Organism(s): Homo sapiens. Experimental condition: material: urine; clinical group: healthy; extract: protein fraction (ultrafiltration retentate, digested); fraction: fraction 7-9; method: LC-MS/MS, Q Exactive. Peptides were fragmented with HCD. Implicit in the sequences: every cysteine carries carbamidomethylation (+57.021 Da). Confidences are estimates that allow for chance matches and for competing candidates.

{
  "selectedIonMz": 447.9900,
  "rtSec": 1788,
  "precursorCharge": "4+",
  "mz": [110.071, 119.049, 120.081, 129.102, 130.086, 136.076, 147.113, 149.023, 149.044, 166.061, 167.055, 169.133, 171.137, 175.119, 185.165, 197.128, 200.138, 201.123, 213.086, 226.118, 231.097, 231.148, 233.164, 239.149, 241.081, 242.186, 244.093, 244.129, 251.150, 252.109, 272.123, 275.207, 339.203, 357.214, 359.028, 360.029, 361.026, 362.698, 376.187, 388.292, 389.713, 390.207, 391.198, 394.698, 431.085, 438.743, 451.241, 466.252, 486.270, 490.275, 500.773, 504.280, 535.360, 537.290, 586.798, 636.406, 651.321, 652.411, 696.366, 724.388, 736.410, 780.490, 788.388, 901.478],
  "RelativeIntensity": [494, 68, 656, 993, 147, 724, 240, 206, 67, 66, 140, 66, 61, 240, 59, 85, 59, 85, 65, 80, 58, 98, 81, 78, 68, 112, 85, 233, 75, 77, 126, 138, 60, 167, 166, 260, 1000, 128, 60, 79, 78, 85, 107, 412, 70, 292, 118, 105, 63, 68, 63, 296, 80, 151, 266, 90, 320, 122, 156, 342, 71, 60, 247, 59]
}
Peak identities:
175.119 → y1 +R
466.252 → y4 +GPH
537.290 → y5 +A
788.388 → y7 +HN
394.698 → y7++
901.478 → y8 +I
451.241 → y8++
500.773 → y9++ +V
586.798 → y11++ +GD
244.129 → b2 +KD
357.214 → b3 +L
504.280 → b4 +F
226.118 → b2-H2O
339.203 → b3-H2O
486.270 → b4-H2O
272.123 → int(GDV)
376.187 → int(DLF)
110.071 → H immonium
120.081 → F immonium
Call: KDLFIGDVIHNAGPHR, high, 90%
PTMs: none | Bond coverage: 10 of 15 | Precursor neutral mass: 1787.931 Da